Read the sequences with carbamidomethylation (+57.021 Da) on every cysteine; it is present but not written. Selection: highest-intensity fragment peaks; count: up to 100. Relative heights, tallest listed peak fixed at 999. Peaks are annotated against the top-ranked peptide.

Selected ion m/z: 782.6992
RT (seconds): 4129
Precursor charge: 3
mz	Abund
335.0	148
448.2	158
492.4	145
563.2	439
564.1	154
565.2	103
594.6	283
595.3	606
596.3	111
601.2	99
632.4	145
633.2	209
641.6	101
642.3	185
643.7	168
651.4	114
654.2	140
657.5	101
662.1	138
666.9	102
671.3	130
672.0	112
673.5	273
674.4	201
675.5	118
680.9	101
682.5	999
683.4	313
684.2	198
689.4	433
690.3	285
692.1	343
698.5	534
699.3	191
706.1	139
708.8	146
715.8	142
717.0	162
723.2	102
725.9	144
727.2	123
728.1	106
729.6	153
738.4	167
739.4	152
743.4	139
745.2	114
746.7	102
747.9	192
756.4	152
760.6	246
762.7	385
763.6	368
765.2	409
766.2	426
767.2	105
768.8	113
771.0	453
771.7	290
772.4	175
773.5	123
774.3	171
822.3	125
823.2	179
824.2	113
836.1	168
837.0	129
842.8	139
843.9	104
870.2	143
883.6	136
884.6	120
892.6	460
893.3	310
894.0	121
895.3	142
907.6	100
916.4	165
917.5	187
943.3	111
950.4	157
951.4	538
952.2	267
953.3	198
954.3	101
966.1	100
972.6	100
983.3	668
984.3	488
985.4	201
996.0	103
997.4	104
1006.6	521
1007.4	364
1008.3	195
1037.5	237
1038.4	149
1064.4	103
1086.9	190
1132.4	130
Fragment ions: 335.0: y2 +CR, 448.2: y3 +I, 563.2: y4 +D, 662.1: y5 +V, 822.3: y6 +C, 951.4: y7 +E, 1064.4: y8 +I, 682.5: y11++ +PTT, 870.2: b7, 983.3: b8 +I, 698.5: b12++, 762.7: b13++ +E, 842.8: b14++ +C, 892.6: b15++ +V, 1006.6: b17++ +DI, 689.4: b12-H2O++, 564.1: y4 M+1, 952.2: y7 M+1, 984.3: b8 M+1
Potential peptides:
  NNHDIFEIPTTIECVDICR 0.99
Chemical formula: C99H156N28O34S2
Theoretical neutral mass: 2345.0780 Da
Precursor mass error: -1.0 ppm
Matched intensity: 32%
Bond coverage: 9 of 18
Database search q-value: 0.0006
Measured neutral mass: 2345.076 Da

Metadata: Digestion enzyme: trypsin. Tandem mass spectra were obtained by CID. The fragment scans are low resolution (about ±0.5 m/z).